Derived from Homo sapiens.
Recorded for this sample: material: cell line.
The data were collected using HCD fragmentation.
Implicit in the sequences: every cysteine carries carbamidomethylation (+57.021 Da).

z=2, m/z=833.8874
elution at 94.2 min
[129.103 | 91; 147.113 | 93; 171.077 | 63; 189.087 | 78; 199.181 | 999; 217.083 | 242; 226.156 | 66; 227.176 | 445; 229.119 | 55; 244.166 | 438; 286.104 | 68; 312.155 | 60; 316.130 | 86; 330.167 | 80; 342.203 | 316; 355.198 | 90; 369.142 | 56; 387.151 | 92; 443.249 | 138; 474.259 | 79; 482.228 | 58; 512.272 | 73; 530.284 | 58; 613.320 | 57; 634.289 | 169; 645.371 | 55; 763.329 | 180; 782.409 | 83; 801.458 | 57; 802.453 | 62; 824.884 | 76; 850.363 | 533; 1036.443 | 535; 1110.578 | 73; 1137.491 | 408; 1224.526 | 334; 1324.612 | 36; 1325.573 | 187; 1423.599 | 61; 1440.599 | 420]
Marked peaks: y1 (147.113) | y2 (244.166) | y4 (474.259) | y5 (634.289) | y6 (763.329) | y7 (850.363) | y8 (1036.443) | y9 (1137.491) | y10 (1224.526) | y11 (1325.573) | y12 (1440.599) | b2 (227.176) | b3 (342.203) | b4 (443.249) | b5 (530.284) | b12 (1423.599) | y1-H2O (129.103) | y2-H2O (226.156) | y3-H2O (355.198) | b5-H2O (512.272) | b6-H2O (613.320) | a2 (199.181) | prec-H2O(2+) (824.884) | internal-TS-H2O (171.077) | internal-TS (189.087) | internal-DT (217.083) | internal-LD (229.119) | internal-LDT-H2O (312.155) | internal-LDT (330.167)
Top candidate: LLDTSTWSECTEPK
Assignment confidence: 0.99
Lower-ranked matches: none
Modifications: only the fixed ones
Monoisotopic mass: 1665.7556 Da
Precursor error: +2.8 ppm
Explained intensity: 90%
Source protein: Transmembrane 4 L6 family member 1 (TM4SF1, P30408)
Taxon: Homo sapiens
Observed mass: 1665.760 Da
Residues the ladder does not order: T11-E12